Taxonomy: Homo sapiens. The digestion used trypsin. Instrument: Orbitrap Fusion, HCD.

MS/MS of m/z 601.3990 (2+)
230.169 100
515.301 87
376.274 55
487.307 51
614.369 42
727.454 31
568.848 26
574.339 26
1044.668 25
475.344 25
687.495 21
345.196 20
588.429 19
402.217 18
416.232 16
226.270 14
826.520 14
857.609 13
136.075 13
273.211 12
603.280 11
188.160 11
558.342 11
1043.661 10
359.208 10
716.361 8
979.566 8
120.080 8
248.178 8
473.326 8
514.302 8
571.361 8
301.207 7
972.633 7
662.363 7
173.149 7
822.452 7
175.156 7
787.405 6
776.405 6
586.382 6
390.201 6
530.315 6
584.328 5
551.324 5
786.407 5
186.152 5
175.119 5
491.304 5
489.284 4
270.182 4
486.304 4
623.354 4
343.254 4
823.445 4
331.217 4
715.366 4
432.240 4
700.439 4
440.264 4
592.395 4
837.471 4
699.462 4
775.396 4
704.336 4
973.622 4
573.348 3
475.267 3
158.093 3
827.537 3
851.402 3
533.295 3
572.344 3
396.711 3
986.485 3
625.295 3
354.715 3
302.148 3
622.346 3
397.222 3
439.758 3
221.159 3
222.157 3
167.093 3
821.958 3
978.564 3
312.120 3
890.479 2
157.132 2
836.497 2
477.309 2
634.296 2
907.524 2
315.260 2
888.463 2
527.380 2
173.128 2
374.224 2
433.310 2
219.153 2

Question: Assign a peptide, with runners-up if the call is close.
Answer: (+229.16)-DGIVIVK(+229.16) (99%)

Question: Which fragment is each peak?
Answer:
ion	m/z
tag ion	230.169
internal-GIV	270.182
b1	345.196
a2	374.224
y1	376.274
b2	402.217
y2	475.344
a3	487.307
b3	515.301
y3	588.429
prec-H2O++	592.395
b4	614.369
y4	687.495
a5	699.462
b5	727.454
b6	826.520
y6	857.609

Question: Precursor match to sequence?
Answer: m/z (calc) = 601.3997; error = -1.1 ppm.

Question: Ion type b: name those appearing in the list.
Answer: b1, b2, b3, b4, b5 and b6.

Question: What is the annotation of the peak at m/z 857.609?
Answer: Identity of m/z 857.609: y6 - the last 6 residues (GIVIVK), charge 1+.

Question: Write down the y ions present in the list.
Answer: y1, y2, y3, y4 and y6.